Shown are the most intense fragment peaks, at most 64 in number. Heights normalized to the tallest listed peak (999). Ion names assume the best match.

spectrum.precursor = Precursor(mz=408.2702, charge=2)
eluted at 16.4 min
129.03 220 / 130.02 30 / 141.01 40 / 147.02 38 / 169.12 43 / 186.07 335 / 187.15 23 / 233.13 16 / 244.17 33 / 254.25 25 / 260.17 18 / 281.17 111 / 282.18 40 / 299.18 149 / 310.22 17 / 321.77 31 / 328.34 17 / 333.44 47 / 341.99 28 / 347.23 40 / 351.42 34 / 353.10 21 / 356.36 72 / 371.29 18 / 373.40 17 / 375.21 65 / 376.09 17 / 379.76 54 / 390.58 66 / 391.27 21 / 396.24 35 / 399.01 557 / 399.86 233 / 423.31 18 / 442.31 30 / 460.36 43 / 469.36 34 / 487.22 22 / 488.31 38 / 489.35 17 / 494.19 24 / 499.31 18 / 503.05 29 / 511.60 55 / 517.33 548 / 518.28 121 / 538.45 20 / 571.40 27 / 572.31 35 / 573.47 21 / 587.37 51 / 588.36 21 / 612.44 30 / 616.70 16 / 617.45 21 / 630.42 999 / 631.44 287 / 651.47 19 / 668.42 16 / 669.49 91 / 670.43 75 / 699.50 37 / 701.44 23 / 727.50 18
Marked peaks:
y1-H2O	129.03
y1	147.02
b2-NH3	169.12
b2	186.07
y2	260.17
b3-H2O	281.17
b3	299.18
y3	347.23
b4	356.36
y7 2+	379.76
precursor-H2O 2+	399.01
y4-H2O	442.31
y4	460.36
b5	469.36
y5	517.33
y5 isotope	518.28
y6-H2O	612.44
y6	630.42
y6 isotope	631.44
b7	669.49
Rank 1: GKIGLSIK
Estimated confidence: very high
Other candidates: -
Modifications: none
Molecular formula: C37H70N10O10
Bond coverage: 7 of 7
Taxon: Bacillus subtilis
Residues whose order the peaks leave open: none

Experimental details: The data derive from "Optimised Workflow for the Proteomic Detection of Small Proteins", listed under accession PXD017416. Sample organism: Bacillus subtilis subsp. subtilis str. 168. Sample conditions: strain: 168 trp+; material: cells (intracellular proteins); extract: Arg-C digest; method: LTQ Orbitrap Elite, CID. Fragmentation by CID. The fragment scans are low resolution (about ±0.5 m/z).